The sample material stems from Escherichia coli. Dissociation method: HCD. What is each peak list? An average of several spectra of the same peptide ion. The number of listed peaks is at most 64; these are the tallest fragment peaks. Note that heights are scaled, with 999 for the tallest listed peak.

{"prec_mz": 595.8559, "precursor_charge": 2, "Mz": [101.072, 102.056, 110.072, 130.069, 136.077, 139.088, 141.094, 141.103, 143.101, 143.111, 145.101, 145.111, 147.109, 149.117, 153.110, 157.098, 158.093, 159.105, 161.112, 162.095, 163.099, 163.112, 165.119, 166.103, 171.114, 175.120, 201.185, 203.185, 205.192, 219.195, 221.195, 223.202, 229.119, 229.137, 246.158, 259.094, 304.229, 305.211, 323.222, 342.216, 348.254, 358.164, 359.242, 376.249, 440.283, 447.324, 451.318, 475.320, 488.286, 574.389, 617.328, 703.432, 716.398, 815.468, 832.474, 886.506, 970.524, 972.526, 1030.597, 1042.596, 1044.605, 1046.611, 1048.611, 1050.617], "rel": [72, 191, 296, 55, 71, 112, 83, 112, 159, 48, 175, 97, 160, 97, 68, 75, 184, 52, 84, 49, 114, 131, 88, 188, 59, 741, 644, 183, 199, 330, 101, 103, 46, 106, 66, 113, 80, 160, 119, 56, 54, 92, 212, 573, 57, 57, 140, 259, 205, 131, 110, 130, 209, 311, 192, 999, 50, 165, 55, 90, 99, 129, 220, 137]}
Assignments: 175.120 [y1] | 376.249 [b1] | 815.468 [y7] | 475.320 [b2] | 359.242 [y3] | 716.398 [y6] | 488.286 [y4] | 832.474 [b5] | 102.056 [immonium E] | 158.093 [y1-NH3] | 305.211 [intact tag] | 574.389 [b3] | 703.432 [b4] | 617.328 [y5] | 358.164 [internal VEE] | 246.158 [y2] | 447.324 [a2] | 342.216 [y3-NH3] | 348.254 [a1]
Putative peptide: [+304.2054]-AVVEELAR [high]
Mods: an iTRAQ 8-plex tag on the N-terminus; Elemental formula: C45[13C]7H91N14[15N]O16; Intensity explained: 37%; From protein: Phosphoenolpyruvate synthase (ppsA, P23538); Taxon: Escherichia coli